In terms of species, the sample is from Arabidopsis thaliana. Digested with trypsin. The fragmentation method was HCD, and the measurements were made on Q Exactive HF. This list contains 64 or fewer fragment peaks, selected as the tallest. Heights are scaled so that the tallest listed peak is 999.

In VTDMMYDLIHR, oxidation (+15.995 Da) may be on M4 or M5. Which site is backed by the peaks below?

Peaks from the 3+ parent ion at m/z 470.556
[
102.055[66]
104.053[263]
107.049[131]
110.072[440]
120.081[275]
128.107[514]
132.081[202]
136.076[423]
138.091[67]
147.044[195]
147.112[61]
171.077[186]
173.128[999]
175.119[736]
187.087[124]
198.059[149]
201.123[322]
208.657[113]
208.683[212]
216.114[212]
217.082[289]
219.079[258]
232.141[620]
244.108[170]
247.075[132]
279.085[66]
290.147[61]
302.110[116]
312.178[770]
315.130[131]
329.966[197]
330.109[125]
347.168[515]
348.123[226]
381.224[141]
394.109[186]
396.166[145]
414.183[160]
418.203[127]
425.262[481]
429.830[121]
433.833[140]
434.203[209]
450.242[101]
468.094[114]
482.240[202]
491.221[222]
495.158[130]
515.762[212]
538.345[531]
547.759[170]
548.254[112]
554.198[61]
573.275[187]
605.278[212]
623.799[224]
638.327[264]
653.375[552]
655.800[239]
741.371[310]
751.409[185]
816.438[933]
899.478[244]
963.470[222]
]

It sits on M5: VTDMM[+15.9949]YDLIHR. Putting the modification on M5 matches y(7)(2+) at 482.240 and y(7) at 963.470; putting it on M4 does not.

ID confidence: 0.98
Labelled peaks: 104.053: immonium M; 110.072: immonium H; 136.076: immonium Y; 173.128: a(2); 175.119: y(1); 201.123: b(2); 217.082: int TD; 219.079: int DM-CO; 247.075: int DM; 279.085: int MM[+15.9949]; 312.178: y(2); 330.109: int TDM-H2O; 348.123: int TDM; 394.109: int DMM[+15.9949]; 425.262: y(3); 450.242: y(7)-CH4SO(2+); 482.240: y(7)(2+); 495.158: int TDMM[+15.9949]; 515.762: y(8)-CH4SO(2+); 538.345: y(4); 547.759: y(8)(2+); 573.275: y(9)-CH4SO(2+); 605.278: y(9)(2+); 623.799: y(10)-CH4SO(2+); 653.375: y(5); 655.800: y(10)(2+); 816.438: y(6); 899.478: y(7)-CH4SO; 963.470: y(7)